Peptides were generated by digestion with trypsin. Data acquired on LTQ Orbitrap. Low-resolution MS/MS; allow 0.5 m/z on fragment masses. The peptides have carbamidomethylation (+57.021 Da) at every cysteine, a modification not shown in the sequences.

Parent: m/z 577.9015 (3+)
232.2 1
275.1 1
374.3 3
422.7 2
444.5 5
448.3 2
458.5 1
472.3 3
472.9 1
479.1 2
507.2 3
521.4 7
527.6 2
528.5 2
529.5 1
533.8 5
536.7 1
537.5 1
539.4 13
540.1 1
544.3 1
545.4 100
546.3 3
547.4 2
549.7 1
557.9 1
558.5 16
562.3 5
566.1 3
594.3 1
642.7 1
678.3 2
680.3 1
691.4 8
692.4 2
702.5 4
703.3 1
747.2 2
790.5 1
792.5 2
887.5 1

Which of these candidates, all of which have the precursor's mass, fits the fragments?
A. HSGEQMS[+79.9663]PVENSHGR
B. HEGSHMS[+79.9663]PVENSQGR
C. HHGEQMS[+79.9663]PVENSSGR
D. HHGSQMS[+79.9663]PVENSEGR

HHGSQMS[+79.9663]PVENSEGR, choice D. Matched b and y fragment ions: 3 for A, 5 for B, 7 for C and 14 for D.

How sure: confident, 98%
Assignments:
545.4	precursor-H3PO4+++
691.4	y6
521.4	b9++
562.3	y5
444.5	y8++
374.3	b7-H3PO4++
692.4	y6 13C
887.5	y8